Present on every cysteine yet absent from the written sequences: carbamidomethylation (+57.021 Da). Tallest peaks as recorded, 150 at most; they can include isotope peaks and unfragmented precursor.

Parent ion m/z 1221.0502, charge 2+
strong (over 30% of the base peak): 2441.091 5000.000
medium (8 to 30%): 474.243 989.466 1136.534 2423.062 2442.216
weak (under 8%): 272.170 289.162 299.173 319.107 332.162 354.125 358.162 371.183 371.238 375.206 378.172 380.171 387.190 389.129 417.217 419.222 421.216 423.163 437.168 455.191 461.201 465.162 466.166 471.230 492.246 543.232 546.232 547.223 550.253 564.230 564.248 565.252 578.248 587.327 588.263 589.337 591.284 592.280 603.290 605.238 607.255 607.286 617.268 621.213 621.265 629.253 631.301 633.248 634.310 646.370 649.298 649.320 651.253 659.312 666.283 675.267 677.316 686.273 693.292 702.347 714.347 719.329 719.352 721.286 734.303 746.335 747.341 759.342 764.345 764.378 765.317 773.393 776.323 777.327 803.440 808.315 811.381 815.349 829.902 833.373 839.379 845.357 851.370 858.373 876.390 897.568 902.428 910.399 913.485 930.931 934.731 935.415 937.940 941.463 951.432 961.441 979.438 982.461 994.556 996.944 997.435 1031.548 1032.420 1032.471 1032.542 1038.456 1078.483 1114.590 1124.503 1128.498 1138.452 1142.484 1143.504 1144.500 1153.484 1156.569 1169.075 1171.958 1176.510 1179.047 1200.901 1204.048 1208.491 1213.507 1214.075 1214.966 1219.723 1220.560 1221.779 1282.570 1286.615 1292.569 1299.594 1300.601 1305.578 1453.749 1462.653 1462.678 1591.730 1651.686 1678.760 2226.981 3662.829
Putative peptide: VDYADLSSQYYFSEADIGQNR (99%)
PTMs: none; Explained intensity: 58%; Cleavages seen: 18 of 20; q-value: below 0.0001; Neutral mass: 2440.086 Da
Fragment ions: prec 2441.09; y4 474.24; y9 989.47; y10 1136.53; b6 677.32; y19 2226.98; y6 702.35; y7 773.39; b9 979.44; y5 587.33; b5 564.23; b7 764.35; a6 649.32; y8 902.43; y11 1299.59; y11 M+1 1300.60; b6-H2O 659.31; y12 1462.68; b8-H2O 833.37; b7-H2O 746.34; b11 1305.58; b10 1142.48; b7-H2O M+1 747.34; b8 851.37; b9-H2O 961.44; y14++ 839.38; b3 378.17; y2 289.16; int DYAD 465.16; int IGQ 299.17; y3 417.22; y11-NH3 1282.57; y16-NH3++ 930.93; int QYY 455.19; y18++ 1032.47; y17++ 996.94; b10-H2O 1124.50; b14-NH3 1651.69; int ADLS 387.19; int DYAD M+1 466.17

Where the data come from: The origin of the sample is Adineta vaga. The sample: material: whole animal soluble protein extract. The digesting enzyme was trypsin. Mass spectrometer: timsTOF Pro.